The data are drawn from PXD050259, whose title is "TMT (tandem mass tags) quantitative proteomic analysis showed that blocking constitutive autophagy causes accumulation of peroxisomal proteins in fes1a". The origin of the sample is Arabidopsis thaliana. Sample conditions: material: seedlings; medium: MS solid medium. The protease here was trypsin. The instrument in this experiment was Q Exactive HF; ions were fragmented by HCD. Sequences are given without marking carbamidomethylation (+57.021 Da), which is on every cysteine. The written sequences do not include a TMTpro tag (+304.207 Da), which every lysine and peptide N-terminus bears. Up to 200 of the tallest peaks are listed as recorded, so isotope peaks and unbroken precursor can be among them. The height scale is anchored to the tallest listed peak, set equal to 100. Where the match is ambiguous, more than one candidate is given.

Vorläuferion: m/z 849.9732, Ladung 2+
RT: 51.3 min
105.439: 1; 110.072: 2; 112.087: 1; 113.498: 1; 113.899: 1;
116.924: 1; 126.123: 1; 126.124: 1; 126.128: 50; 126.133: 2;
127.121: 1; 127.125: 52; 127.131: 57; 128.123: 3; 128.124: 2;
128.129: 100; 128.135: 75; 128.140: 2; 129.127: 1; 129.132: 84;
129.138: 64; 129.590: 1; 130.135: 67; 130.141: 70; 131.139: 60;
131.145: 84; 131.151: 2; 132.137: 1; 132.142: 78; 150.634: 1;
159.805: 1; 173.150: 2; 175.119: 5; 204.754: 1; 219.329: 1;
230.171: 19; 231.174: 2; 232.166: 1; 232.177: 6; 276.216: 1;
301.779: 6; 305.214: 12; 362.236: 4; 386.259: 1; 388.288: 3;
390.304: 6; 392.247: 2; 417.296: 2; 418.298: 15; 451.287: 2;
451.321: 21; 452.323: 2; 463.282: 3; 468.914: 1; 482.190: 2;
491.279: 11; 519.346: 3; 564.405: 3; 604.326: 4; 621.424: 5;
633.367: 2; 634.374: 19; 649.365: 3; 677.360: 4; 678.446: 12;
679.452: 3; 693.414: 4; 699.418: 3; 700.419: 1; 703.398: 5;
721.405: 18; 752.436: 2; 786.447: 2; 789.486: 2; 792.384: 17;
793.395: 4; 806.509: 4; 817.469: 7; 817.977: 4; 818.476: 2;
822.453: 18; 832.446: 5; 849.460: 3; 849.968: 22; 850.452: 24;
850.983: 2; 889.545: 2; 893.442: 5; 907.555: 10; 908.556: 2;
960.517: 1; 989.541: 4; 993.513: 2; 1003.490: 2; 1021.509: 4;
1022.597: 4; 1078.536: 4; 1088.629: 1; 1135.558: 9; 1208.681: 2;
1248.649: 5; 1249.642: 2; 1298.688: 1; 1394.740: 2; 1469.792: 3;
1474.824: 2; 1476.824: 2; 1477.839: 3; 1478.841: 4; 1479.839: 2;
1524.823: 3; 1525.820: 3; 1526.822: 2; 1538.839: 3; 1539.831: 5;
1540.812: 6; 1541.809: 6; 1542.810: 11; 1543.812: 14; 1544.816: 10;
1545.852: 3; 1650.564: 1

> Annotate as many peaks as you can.
tag reporter (126.123) | tag reporter (126.124) | tag reporter (126.128) | tag reporter (126.133) | tag reporter (127.121) | tag reporter (127.125) | tag reporter (127.131) | tag reporter (128.123) | tag reporter (128.124) | tag reporter (128.129) | tag reporter (128.135) | tag reporter (128.140) | tag reporter (129.127) | tag reporter (129.132) | tag reporter (129.138) | tag reporter (130.135) | tag reporter (130.141) | tag reporter (131.139) | tag reporter (131.145) | tag reporter (131.151) | tag reporter (132.137) | tag reporter (132.142) | tag ion (305.214) | b1 (362.236) | y1 (451.321) | y1+i (452.323) | a2 (463.282) | b2 (491.279) | y2 (564.405) | y3 (621.424) | a3 (649.365) | b3 (677.360) | y4 (678.446) | y4+i (679.452) | y5-NH3 (789.486) | b4 (792.384) | y5 (806.509) | prec(2+) (849.968) | y6-H2O (889.545) | b5 (893.442) | y6 (907.555) | y6+i (908.556) | b6-H2O (1003.490) | b6 (1021.509) | y7 (1022.597) | y8 (1208.681)

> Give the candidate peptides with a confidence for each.
GEWDTQGGIK
Conf.: confident
Alternatives: none

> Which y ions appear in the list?
y1, y2, y3, y4, y5, y6, y7 and y8.